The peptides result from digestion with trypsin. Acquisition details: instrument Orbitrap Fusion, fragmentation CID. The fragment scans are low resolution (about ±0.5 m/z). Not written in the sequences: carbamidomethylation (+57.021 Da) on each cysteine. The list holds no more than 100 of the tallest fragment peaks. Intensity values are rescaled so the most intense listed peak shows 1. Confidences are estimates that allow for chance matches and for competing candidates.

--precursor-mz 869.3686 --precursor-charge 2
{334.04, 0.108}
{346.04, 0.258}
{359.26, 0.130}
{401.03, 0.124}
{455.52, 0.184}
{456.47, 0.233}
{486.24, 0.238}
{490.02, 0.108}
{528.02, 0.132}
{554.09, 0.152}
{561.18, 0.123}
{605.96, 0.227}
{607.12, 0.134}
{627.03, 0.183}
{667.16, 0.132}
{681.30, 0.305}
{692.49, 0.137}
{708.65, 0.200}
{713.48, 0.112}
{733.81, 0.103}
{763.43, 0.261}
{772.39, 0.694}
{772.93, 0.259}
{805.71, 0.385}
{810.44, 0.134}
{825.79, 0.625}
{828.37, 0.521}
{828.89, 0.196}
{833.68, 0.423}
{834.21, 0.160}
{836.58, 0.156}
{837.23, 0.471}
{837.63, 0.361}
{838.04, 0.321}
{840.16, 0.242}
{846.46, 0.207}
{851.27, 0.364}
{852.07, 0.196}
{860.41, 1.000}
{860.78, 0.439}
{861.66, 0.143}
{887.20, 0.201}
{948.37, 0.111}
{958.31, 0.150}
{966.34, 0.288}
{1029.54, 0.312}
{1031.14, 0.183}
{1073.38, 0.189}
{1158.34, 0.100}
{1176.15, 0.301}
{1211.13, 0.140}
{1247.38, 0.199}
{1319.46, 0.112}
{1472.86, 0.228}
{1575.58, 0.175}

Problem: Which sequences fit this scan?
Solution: QM[+15.9949]SQAM[+15.9949]AADPNDEGIK
Reliability: 0.99

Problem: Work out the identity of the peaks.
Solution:
b3-NH3: 346.04
y5: 561.18
a6: 681.30
b7-NH3: 763.43
y7: 772.39
y15++: 805.71
b8-NH3: 834.21
b8: 851.27
b8 iso1: 852.07
precursor-H2O++: 860.41
y8: 887.20
b9-H2O: 948.37
y9: 958.31
b9: 966.34
y10: 1029.54
y11: 1176.15
y12: 1247.38

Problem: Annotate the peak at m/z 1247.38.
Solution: You are looking at y12 at m/z 1247.38, which corresponds to the last 12 residues (AMAADPNDEGIK), charge 1+.

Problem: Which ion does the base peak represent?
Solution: m/z 860.41 represents precursor-H2O++, namely the whole peptide after loss of water.